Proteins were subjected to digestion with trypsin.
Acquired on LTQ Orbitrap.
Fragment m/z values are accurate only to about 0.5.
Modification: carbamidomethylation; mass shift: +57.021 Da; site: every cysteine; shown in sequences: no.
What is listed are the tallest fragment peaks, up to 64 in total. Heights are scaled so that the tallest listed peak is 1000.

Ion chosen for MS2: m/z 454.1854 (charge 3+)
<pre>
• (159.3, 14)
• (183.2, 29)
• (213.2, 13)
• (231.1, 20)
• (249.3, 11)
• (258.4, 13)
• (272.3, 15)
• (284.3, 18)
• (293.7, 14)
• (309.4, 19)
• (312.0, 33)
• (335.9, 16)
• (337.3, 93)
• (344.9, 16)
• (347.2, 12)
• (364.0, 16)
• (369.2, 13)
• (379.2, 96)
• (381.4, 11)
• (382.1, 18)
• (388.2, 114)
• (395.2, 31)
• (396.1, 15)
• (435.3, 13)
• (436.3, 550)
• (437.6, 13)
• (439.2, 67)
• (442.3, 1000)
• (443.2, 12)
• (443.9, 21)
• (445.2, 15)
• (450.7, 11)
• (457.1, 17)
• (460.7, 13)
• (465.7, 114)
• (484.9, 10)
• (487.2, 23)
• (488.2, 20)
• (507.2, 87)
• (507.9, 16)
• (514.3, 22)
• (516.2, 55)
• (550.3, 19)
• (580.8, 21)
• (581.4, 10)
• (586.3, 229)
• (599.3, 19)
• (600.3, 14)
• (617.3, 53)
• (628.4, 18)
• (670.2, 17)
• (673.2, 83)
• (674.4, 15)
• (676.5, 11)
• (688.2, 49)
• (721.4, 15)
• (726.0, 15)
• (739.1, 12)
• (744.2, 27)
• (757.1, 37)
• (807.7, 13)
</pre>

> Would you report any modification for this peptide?
Reportable modification: yes; phosphorylation on S10.

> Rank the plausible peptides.
EAETGEASFS(ph)PR
ID confidence: 99%

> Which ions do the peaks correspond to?
439.2 y3, 586.3 y4, 673.2 y5, 337.3 y5^2, 744.2 y6, 465.7 y8^2, 516.2 y9^2, 580.8 y10^2, 617.3 b6, 688.2 b7, 507.2 y9-H2O^2, 379.2 b8-H2O^2, 388.2 b8^2 or y7-H3PO4^2, 674.4 y5+i